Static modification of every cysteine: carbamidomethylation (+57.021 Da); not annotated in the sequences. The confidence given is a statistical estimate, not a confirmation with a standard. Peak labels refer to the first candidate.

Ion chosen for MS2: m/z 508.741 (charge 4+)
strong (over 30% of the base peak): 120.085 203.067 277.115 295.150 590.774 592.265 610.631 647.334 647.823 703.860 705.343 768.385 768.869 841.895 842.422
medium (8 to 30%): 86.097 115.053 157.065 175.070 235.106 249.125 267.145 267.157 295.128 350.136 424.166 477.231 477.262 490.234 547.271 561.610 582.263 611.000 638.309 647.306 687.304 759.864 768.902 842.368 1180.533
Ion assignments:
  477.23 y4
  592.27 y5 +D
  705.34 y6 +L
  842.42 y7 +H
  490.23 y8²⁺ +H
  1180.53 y10 +SN
  590.77 y10²⁺
  647.31 y11²⁺ +L
  703.86 y12²⁺ +L
  768.39 y13²⁺ +E
  841.90 y14²⁺ +F
  561.61 y14³⁺
  610.63 y15³⁺ +F
  203.07 b2 +SD
  350.14 b3 +F
  582.26 y10-NH3²⁺
  638.31 y11-H2O²⁺
  759.86 y13-NH3²⁺
  175.07 a2
  277.12 int FE
  86.10 immonium L/I
Sequences that fit:
- SDFFELLSNHHLDSQSR: 0.99
PTMs: none; Monoisotopic mass: 2030.9446 Da; Share of listed intensity explained: 64%; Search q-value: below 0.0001; Source protein: Transcription elongation regulator 1 (TCERG1, O14776); Location: 797-813; Organism: Homo sapiens; Observed mass: 2030.935 Da; Residues the ladder does not order: S1-D2, S8-N9, S14-R17

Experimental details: The origin of the sample is Homo sapiens. The enzyme used for digestion was trypsin. Acquisition instrument: TripleTOF 5600.